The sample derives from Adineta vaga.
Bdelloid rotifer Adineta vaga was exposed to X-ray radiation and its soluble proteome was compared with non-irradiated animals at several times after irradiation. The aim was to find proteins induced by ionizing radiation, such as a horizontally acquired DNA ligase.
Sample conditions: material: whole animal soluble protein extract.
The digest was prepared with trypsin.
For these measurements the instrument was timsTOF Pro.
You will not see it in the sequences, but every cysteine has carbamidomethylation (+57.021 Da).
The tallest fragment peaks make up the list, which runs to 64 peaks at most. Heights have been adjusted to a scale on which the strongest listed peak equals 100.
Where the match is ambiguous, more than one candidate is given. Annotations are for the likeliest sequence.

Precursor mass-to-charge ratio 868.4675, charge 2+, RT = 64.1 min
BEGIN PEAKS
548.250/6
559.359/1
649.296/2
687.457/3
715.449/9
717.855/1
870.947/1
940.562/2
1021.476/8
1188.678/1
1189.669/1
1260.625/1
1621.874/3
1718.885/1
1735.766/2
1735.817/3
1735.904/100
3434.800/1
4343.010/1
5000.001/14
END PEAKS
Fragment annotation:
ion	m/z
y5	548.250
b5	559.359
y6	649.296
a7	687.457
b7	715.449
b10	940.562
y10	1021.476
b12	1188.678
ID: KGLLFGVPGAFTPGCSK (prob. 60%); alternatively KGILFGVPGAFTPGCSK (prob. 30%)
Measured neutral mass: 1734.920 Da